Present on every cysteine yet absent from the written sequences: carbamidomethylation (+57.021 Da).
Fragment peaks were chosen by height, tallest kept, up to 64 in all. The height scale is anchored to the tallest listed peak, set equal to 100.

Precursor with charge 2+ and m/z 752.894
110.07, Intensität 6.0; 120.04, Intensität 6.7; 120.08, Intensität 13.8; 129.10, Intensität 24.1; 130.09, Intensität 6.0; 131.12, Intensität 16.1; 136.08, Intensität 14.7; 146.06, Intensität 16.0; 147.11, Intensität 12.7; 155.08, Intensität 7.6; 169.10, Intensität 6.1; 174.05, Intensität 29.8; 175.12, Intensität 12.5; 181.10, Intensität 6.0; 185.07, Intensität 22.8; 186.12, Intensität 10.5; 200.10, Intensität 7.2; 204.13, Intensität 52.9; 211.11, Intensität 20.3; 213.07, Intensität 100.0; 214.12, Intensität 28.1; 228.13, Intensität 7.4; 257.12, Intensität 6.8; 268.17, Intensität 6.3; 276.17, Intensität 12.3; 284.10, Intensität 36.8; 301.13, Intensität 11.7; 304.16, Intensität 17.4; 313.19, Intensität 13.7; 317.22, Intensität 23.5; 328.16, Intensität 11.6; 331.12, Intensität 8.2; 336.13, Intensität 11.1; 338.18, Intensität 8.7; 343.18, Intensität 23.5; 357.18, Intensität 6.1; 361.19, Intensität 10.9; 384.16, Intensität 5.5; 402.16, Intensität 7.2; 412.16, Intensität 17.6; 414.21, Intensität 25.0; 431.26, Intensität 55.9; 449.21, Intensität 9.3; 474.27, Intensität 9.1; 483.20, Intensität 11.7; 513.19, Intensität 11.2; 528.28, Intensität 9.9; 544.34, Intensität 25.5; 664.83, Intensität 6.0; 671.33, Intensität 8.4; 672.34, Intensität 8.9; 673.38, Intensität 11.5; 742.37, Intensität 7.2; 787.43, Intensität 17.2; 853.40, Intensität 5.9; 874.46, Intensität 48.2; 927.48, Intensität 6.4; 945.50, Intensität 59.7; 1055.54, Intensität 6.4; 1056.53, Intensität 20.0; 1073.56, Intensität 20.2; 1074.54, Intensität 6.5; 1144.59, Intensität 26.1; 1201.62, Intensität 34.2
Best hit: LW[Trp->Kynurenin]GAQASNEINLGK (prob. 90%)
Mods: oxidation to kynurenine on W2 | Theoretical neutral mass: 1503.7682 Da | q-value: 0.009 | Observed mass: 1503.773 Da | Residues the ladder does not order: L1-W2
Explained peaks: 129.10 y_1-H2O | 130.09 y_1-NH3 | 147.11 y_1 | 186.12 y_2-H2O | 200.10 AQ internal | 204.13 y_2 | 228.13 IN internal | 257.12 GAQ internal | 276.17 a_2 | 304.16 b_2 | 317.22 y_3 | 328.16 GAQA internal | 331.12 SNE internal | 343.18 b_3-H2O | 357.18 NEI internal | 361.19 b_3 | 402.16 ASNE internal | 414.21 b_4-H2O | 431.26 y_4 | 528.28 y_10-H2O²⁺ | 544.34 y_5 | 673.38 y_6 | 787.43 y_7 | 874.46 y_8 | 945.50 y_9 | 1055.54 y_10-H2O | 1056.53 y_10-NH3 | 1073.56 y_10 | 1144.59 y_11 | 1201.62 y_12

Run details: The peptides result from digestion with trypsin. Peptides were fragmented with HCD and the spectra were recorded on Q Exactive.